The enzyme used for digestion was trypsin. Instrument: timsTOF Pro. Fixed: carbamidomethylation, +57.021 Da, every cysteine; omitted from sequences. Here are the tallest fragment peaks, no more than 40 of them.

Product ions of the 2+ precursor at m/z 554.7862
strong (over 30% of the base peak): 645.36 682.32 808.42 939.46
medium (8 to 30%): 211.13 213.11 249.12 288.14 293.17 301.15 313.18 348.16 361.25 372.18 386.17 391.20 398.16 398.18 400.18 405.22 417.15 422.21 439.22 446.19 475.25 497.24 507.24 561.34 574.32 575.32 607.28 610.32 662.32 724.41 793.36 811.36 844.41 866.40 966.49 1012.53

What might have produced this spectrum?
AASAYAVDNVK (0.99)

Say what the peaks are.
| m/z | ion |
|---|---|
| 301.15 | b4 |
| 400.18 | internal-AVDN |
| 475.25 | y4 |
| 574.32 | y5 |
| 645.36 | y6 |
| 808.42 | y7 |
| 966.49 | y9 |